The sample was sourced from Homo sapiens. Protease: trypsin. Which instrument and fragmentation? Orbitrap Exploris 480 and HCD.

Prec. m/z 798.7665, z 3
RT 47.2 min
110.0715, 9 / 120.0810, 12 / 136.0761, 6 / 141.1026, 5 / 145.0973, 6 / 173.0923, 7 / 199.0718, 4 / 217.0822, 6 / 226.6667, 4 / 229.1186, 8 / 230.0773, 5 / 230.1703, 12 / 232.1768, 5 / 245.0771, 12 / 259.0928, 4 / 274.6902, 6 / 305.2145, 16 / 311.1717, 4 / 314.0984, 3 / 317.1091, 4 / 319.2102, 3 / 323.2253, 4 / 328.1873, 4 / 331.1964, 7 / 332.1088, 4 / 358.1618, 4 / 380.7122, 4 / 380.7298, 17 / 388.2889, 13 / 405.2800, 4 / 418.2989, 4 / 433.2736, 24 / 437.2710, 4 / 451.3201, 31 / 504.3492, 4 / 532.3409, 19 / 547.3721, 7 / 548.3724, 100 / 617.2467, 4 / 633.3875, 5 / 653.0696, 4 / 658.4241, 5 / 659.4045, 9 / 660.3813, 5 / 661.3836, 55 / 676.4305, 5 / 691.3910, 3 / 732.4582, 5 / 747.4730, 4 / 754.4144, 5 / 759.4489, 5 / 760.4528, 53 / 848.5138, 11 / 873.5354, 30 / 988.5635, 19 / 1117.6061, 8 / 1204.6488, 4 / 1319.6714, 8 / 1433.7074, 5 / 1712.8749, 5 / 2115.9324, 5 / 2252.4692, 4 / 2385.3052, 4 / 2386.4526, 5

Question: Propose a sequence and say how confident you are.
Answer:
1. [+304.2071]-QVEVLDESDNITAQPK[+304.2071]: firm

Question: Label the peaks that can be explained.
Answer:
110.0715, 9 n/a / 120.0810, 12 n/a / 136.0761, 6 n/a / 141.1026, 5 n/a / 145.0973, 6 int TA-CO / 173.0923, 7 int TA / 199.0718, 4 int ES-H2O / 217.0822, 6 int ES / 226.6667, 4 n/a / 229.1186, 8 int VE / 230.0773, 5 int DN / 230.1703, 12 n/a / 232.1768, 5 n/a / 245.0771, 12 int DE / 259.0928, 4 n/a / 274.6902, 6 y2 2+ / 305.2145, 16 cleaved tag / 311.1717, 4 n/a / 314.0984, 3 int DES-H2O / 317.1091, 4 int SDN / 319.2102, 3 n/a / 323.2253, 4 n/a / 328.1873, 4 int VEV / 331.1964, 7 n/a / 332.1088, 4 int DES / 358.1618, 4 int LDE / 380.7122, 4 n/a / 380.7298, 17 n/a / 388.2889, 13 n/a / 405.2800, 4 a1 / 418.2989, 4 n/a / 433.2736, 24 b1 / 437.2710, 4 n/a / 451.3201, 31 y1 / 504.3492, 4 a2 / 532.3409, 19 b2 / 547.3721, 7 n/a / 548.3724, 100 y2 / 617.2467, 4 n/a / 633.3875, 5 a3 / 653.0696, 4 n/a / 658.4241, 5 y3-H2O / 659.4045, 9 y3-NH3 / 660.3813, 5 n/a / 661.3836, 55 b3 / 676.4305, 5 y3 / 691.3910, 3 n/a / 732.4582, 5 a4 / 747.4730, 4 y4 / 754.4144, 5 n/a / 759.4489, 5 n/a / 760.4528, 53 b4 / 848.5138, 11 y5 / 873.5354, 30 b5 / 988.5635, 19 b6 / 1117.6061, 8 b7 / 1204.6488, 4 b8 / 1319.6714, 8 b9 / 1433.7074, 5 b10 / 1712.8749, 5 n/a / 2115.9324, 5 n/a / 2252.4692, 4 n/a / 2385.3052, 4 n/a / 2386.4526, 5 n/a

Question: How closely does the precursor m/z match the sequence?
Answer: Calc. m/z 798.7718, error -6.6 ppm.

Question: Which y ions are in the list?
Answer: y1, y2, y3, y4 and y5.

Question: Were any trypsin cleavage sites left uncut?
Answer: Missed cleavages: none.